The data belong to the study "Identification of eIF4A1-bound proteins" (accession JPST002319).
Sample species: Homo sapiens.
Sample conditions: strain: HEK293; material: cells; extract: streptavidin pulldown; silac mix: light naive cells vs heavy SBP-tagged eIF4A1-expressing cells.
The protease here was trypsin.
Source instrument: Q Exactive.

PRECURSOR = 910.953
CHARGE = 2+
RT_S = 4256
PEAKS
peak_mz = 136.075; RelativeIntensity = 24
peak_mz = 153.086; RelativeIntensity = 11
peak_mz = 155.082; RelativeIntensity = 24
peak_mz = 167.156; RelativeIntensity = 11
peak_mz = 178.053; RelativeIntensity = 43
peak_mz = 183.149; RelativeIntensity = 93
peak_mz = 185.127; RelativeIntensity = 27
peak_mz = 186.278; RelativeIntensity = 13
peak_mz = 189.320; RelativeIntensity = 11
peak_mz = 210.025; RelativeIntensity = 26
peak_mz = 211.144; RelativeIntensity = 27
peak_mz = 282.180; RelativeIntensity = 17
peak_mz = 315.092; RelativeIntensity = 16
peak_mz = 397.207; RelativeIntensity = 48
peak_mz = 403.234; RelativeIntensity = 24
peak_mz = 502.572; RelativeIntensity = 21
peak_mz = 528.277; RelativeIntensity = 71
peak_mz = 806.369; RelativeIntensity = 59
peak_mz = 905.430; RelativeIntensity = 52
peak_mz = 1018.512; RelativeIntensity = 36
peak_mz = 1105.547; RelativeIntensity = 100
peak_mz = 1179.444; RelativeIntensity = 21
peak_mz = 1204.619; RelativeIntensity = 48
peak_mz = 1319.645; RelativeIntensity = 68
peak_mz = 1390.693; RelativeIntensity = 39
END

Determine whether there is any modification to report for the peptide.
Yes. Reportable: a heavy SILAC label on R16.

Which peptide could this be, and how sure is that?
YGPIADVSIVYDQQSR[Label:13C(6)15N(4)] (confidence 99%)

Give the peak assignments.
1105.547 y9, 183.149 internal PI-28, 528.277 y4, 1319.645 y11, 806.369 y6, 905.430 y7, 397.207 internal PIAD, 1204.619 y10, 1390.693 y12, 1018.512 y8, 211.144 internal PI, 185.127 y1, 136.075 Imm-Y, 155.082 internal GP, 282.180 internal PIA

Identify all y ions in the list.
y1, y4, y6, y7, y8, y9, y10, y11 and y12.

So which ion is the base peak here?
m/z 1105.547 is identified as y9, representing the last 9 residues (SIVYDQQSR), charge 1+.